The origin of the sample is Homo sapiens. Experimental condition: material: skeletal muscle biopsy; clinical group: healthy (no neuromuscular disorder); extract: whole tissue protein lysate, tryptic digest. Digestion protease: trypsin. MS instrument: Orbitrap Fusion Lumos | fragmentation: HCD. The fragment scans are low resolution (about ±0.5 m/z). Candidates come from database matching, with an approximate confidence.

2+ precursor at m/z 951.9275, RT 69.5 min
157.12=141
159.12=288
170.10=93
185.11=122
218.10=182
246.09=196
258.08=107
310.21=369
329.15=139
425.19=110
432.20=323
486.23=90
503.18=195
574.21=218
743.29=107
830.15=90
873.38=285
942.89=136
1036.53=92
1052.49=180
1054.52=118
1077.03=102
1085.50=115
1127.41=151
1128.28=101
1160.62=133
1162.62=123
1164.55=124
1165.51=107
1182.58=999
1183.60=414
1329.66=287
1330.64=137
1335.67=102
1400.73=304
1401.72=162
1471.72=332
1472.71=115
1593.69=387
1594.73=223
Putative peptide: NMWAAFPPDVGGNVDYK with a sodium ion in place of a proton (+21.982 Da) (unlocalised)
Confidence: 90%
Organism: Homo sapiens; Measured neutral mass: 1901.840 Da
Ion assignments:
ion	m/z
y11	1182.58
y11 iso1	1183.60
b15	1593.69
y2	310.21
y14	1471.72
b3	432.20
y13	1400.73
imm W	159.12
y12	1329.66
b15 iso1	1594.73
b5	574.21
b2	246.09
b4	503.18
a2	218.10
b9	1052.49
y13 iso1	1401.72
y12 iso1	1330.64
p-H2O^2	942.89
y11-H2O	1164.55
y10	1085.50
y14 iso1	1472.71
y3	425.19
b4-NH3	486.23